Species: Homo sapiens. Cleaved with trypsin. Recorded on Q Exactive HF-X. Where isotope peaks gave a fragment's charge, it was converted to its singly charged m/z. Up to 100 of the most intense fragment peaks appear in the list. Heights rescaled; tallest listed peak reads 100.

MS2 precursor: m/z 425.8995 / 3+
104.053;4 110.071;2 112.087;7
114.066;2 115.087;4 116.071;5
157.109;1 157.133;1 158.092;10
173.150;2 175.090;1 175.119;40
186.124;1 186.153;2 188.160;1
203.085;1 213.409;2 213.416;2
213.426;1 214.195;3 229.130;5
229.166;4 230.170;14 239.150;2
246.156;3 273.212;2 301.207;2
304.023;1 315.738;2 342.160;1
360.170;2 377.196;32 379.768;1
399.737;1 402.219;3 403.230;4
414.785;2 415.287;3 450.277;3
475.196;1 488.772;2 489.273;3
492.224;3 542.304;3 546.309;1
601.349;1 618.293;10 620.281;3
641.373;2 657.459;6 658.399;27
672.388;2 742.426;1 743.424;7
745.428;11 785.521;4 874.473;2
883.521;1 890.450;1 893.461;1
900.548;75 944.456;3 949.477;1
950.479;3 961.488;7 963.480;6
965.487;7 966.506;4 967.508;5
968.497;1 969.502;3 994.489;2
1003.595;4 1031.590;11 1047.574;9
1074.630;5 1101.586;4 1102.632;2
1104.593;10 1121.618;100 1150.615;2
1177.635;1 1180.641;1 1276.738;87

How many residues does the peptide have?
9 residues.

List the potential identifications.
(+229.16)-GDTDVRVER (0.90)

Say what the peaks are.
175.12 [y1], 658.40 [y5], 230.17 [cleaved tag], 158.09 [y1-NH3], 618.29 [b4], 112.09 [Imm-R-NH3], 403.23 [y3], 402.22 [b2], 542.30 [y4-NH3], 641.37 [y5-NH3], 874.47 [y7], 157.11 [y1-H2O]

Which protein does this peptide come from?
Kunitz-type protease inhibitor 1 (SPINT1, O43278), residues 194 to 202.